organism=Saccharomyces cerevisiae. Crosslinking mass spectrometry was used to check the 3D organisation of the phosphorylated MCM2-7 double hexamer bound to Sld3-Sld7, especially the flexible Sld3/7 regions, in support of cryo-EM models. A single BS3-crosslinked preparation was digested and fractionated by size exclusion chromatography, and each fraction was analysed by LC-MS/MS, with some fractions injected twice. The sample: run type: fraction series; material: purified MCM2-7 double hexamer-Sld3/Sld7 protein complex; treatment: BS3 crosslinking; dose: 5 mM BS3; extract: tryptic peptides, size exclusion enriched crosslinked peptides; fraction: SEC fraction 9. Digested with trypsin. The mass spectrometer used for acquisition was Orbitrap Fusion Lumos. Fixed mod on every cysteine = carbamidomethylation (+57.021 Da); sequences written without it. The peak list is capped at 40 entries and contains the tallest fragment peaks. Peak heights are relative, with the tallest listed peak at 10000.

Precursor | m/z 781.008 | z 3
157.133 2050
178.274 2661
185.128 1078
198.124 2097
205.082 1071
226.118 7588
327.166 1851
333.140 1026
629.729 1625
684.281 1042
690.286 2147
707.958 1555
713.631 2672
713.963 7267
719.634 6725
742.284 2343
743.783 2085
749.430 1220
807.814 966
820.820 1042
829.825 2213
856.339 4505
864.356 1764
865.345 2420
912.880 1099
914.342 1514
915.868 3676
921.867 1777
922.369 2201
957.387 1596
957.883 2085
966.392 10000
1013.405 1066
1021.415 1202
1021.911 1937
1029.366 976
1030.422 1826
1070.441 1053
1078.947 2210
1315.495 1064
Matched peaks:
- y2, 205.082
- y3, 333.140
- y8, 914.342
- y9, 1029.366
- y12, 1315.495
- y21+++, 719.634
- b2, 185.128
- a2, 157.133
Hits:
#1 LAPQTTASANASAQDSDIDLQDA, carrying a calcium ion in place of two protons (+37.947 Da) at an undetermined site: 0.40
Precursor neutral mass: 2340.002 Da